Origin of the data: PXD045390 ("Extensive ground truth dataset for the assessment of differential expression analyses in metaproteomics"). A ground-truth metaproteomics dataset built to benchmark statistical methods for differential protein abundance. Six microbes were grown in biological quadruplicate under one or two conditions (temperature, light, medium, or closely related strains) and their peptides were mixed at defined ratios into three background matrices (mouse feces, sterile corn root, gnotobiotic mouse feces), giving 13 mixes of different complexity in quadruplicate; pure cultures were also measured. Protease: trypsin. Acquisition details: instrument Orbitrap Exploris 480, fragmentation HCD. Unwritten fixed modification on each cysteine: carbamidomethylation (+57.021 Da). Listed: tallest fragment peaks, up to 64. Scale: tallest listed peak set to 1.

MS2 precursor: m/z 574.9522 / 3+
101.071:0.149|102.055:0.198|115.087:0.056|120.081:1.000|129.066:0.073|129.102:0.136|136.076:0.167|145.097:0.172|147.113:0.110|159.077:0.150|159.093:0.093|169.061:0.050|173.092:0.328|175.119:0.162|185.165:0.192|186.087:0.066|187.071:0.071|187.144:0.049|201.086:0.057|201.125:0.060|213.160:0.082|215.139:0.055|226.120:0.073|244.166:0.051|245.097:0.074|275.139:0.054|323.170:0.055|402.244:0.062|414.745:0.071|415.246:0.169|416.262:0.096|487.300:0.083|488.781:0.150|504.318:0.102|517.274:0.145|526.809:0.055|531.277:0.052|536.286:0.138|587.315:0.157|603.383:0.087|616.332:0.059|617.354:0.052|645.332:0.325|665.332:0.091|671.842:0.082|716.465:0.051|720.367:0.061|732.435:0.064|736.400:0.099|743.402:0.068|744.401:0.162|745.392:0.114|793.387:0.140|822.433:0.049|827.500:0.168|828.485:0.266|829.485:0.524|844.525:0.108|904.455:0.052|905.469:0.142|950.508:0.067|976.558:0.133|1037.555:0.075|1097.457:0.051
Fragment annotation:
175.119: y1 +R
402.244: y3 +QV
517.274: y4 +D
645.332: y5 +Q
323.170: y5^2
744.401: y6 +V
671.842: y11^2
720.367: y12^2 +P
187.071: b2 +DA
169.061: b2-18
159.077: a2
536.286: internal PPPPF
665.332: internal PPPPFE
101.071: immonium Q
102.055: immonium E
120.081: immonium F
Peptide matches: {"DAPPPPFEQVQDQVR": "secure"}
Modified residues: none
Formula: C76H115N21O25
Theoretical neutral mass: 1721.8373 Da
Precursor mass error: -1.5 ppm
Intensity explained: 36%
Order not shown by the fragments: D1-A2, P5-Q9, Q13-V14
Probably co-isolated: VLSDM(+15.99)AIHEPEAFGALVSAAKK [z=4] - y1 147.113, b2 213.160, y5 504.318, y6 603.383, y7 716.465, y9 844.525